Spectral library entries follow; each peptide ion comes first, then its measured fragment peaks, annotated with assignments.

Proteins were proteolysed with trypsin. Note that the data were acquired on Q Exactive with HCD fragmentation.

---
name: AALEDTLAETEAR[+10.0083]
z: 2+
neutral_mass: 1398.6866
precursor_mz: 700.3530
mz: [1015.501, 686.329, 246.182, 1144.516, 256.165, 185.128, 900.458, 227.175, 243.134, 143.082, 199.181, 441.271, 129.103, 486.255, 273.965, 215.140, 799.410, 455.287, 615.297, 136.076, 299.960, 580.204, 597.961, 474.289, 147.113, 211.145, 358.163, 178.054]
relInt: [999, 867, 838, 821, 774, 619, 606, 575, 559, 551, 336, 315, 303, 267, 266, 260, 244, 223, 215, 210, 203, 185, 183, 180, 177, 176, 171, 169]
annotation: ["b(10)", "y(6)", null, "b(11)", "b(3)", "y(1)", "y(8)", null, "LE internal", "b(2)", null, null, null, "y(4)", null, "TL internal", "y(7)", null, "y(5)", null, null, null, null, null, null, null, "LED internal", null]
Assignment confidence: near certain

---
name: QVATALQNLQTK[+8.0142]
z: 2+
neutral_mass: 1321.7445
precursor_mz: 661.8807
mz: [200.140, 136.076, 299.961, 183.113, 102.056, 110.072, 137.117, 101.072, 182.129, 120.081, 1095.625, 228.134, 155.128, 365.183, 652.877, 173.093, 273.963, 129.103, 210.125, 739.421, 297.962, 185.128, 173.129, 237.135, 137.104, 201.123, 852.497, 923.530, 256.175, 436.219, 281.161, 915.473, 178.054, 200.104, 1096.614, 735.799, 706.350, 356.194, 175.119, 159.077, 384.232, 366.224, 261.126, 187.072, 242.151, 129.066, 289.158, 299.172, 197.129, 166.062, 145.098, 339.165, 450.928, 211.108, 383.191, 260.125, 288.157, 226.118, 611.360, 831.883, 141.066, 201.087, 212.148, 1024.592]
relInt: [999, 783, 722, 692, 590, 581, 577, 506, 504, 468, 468, 456, 429, 426, 422, 401, 362, 351, 348, 340, 331, 325, 320, 319, 304, 302, 299, 266, 235, 227, 226, 213, 213, 206, 205, 204, 200, 192, 191, 191, 189, 182, 122, 118, 114, 107, 107, 106, 106, 105, 105, 100, 99, 98, 96, 96, 95, 92, 91, 91, 85, 84, 84, 84]
annotation: ["a(2)", null, null, null, null, null, "y(1)-H2O", "a(1)", null, null, "y(10)", "b(2)", "y(1)", null, "parent-H2O^2", null, null, null, "b(2)-H2O", "y(6)", null, null, null, null, null, null, "y(7)", "y(8)", "y(2)", null, "b(3)-H2O", null, null, null, null, null, null, "LQN internal", null, null, "y(3)", "y(3)-H2O", null, null, null, null, null, "b(3)", null, null, null, null, null, "b(2)-NH3", "b(4)-NH3", null, null, null, "y(5)", null, null, null, null, "y(9)"]
Assignment confidence: near certain

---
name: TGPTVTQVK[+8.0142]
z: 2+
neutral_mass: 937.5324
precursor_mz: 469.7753
mz: [129.103, 390.739, 137.117, 578.258, 147.113, 683.421, 136.076, 102.056, 110.072, 691.342, 130.087, 155.128, 148.061, 201.123, 130.050, 120.081, 155.082, 185.128, 101.072, 171.114, 483.305, 406.185, 582.371, 175.120, 127.087, 102.092, 137.104, 159.077, 254.195, 461.230, 790.403, 762.410, 131.082, 199.109, 230.115, 461.724, 189.088, 246.182, 663.344, 194.139, 143.118, 518.264, 187.108, 115.087, 212.104, 181.098, 217.082, 329.182, 609.268, 780.468, 646.806, 333.207, 183.113, 461.344, 550.264, 116.071, 393.734, 119.082, 724.394, 238.119, 169.097, 173.129, 661.335, 637.797]
relInt: [999, 921, 851, 794, 763, 718, 701, 651, 541, 540, 537, 506, 474, 433, 402, 391, 388, 386, 372, 370, 361, 337, 332, 299, 298, 281, 272, 262, 235, 232, 229, 225, 223, 210, 207, 200, 182, 118, 115, 114, 113, 112, 108, 106, 100, 99, 97, 97, 95, 94, 92, 92, 90, 90, 89, 86, 86, 84, 81, 79, 78, 70, 70, 70]
annotation: [null, "y(7)^2", "y(1)-H2O", null, null, "y(6)", null, null, null, null, null, "y(1)", null, null, null, null, null, null, "imm Q", null, "y(4)", null, "y(5)", null, null, null, null, "b(2)", "y(2)", null, null, null, "a(2)", null, null, null, null, null, null, null, null, null, null, null, null, null, null, "VTQ internal", null, "y(7)", null, "y(6)-H2O^2", null, null, null, null, null, null, null, "b(3)-H2O", null, null, null, null]
Assignment confidence: near certain

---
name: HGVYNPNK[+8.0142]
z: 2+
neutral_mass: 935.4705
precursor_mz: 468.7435
mz: [110.072, 137.116, 238.989, 288.999, 571.263, 160.043, 195.088, 142.033, 155.127, 136.076, 317.939, 354.990, 293.063, 129.103, 215.139, 294.156, 185.128, 457.220, 282.912, 366.222, 393.232, 449.843, 115.022, 312.979, 300.921, 335.949, 333.056, 212.103, 387.820, 349.197, 102.056, 129.066, 435.150, 210.025, 460.682, 137.105, 101.072, 258.011, 443.151, 159.113, 134.028, 799.422, 134.994, 131.082, 331.188, 316.915, 237.525, 239.114, 110.065]
relInt: [999, 625, 509, 402, 340, 331, 300, 272, 244, 228, 220, 212, 212, 116, 116, 115, 110, 103, 102, 100, 95, 95, 94, 93, 93, 89, 87, 86, 85, 84, 84, 79, 79, 78, 77, 73, 72, 69, 68, 68, 64, 61, 61, 60, 60, 60, 58, 57, 53]
annotation: ["imm H", "y(1)-H2O", null, null, "b(5)", null, "b(2)", null, "y(1)", "imm Y", null, null, null, null, null, "b(3)", null, "b(4)", null, "y(3)", null, null, null, null, null, null, null, null, null, "y(3)-NH3", null, null, null, null, null, null, null, null, null, null, null, "y(7)", null, null, null, null, null, null, null]
Assignment confidence: near certain

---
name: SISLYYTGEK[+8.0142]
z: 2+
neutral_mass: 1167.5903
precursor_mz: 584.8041
mz: [173.129, 201.124, 136.076, 968.482, 129.103, 768.368, 120.081, 605.301, 110.072, 147.113, 579.600, 442.241, 130.087, 175.119, 341.191, 270.145, 101.071, 297.964, 391.037, 178.053, 102.055, 569.285, 128.107, 137.116, 143.119, 273.963, 137.103, 288.154, 157.134, 155.128, 881.461, 265.119, 428.853, 185.129, 231.055, 364.189, 266.161, 116.071, 105.230, 159.077]
relInt: [999, 240, 226, 212, 148, 141, 121, 98, 97, 81, 79, 72, 69, 67, 66, 66, 62, 37, 33, 31, 31, 30, 30, 30, 27, 27, 27, 26, 26, 25, 25, 23, 23, 23, 23, 21, 20, 20, 20, 19]
annotation: ["a(2)", "b(2)", "imm Y", "y(8)", null, "y(6)", null, "y(5)", null, null, null, "y(4)", null, null, "y(3)", "b(3)-H2O", null, null, null, null, "imm E", null, null, "y(1)-H2O", null, null, null, "b(3)", null, "y(1)", "y(7)", "YT internal", null, null, null, "SLY internal", "y(2)-H2O", null, null, "TG internal"]
Assignment confidence: near certain

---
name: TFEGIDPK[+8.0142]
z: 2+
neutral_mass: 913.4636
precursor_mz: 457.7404
mz: [252.180, 221.129, 120.081, 799.480, 137.117, 728.443, 249.124, 666.355, 185.128, 155.127, 101.072, 234.170, 528.326, 311.183, 157.134, 136.076, 537.314, 137.104, 177.102, 102.056, 781.469, 816.459, 176.107, 328.210, 157.097, 129.103, 254.150, 286.177, 185.165, 173.129, 277.119, 251.179, 282.145, 201.124, 228.135, 688.402, 627.394, 415.182, 197.129, 268.166, 215.140, 108.119, 110.071, 367.208, 175.119, 397.172, 355.233, 187.072, 216.146, 617.361, 158.096, 237.134, 541.334, 813.423, 759.436, 143.118, 203.118, 214.129, 286.140, 183.113, 233.166, 160.112, 141.066, 488.320]
relInt: [999, 828, 313, 308, 226, 165, 154, 143, 143, 141, 124, 120, 120, 117, 82, 78, 74, 65, 55, 54, 54, 54, 51, 51, 50, 46, 44, 44, 42, 41, 40, 39, 39, 38, 37, 37, 37, 36, 36, 35, 29, 29, 27, 27, 24, 24, 24, 24, 24, 23, 23, 22, 22, 21, 20, 20, 20, 19, 19, 19, 18, 18, 17, 17]
annotation: ["y(2)", "a(2)", "imm F", null, "y(1)-H2O", null, "b(2)", "y(6)", null, "y(1)", null, "y(2)-H2O", null, null, null, null, "y(5)", null, null, "imm E", null, null, null, null, null, null, null, null, null, null, "FE internal", null, null, null, null, null, null, "EGID internal", null, null, null, null, null, "y(3)", null, null, null, "EG internal", null, null, null, null, null, "y(7)", null, null, null, null, "GID internal", null, null, null, null, null]
Assignment confidence: near certain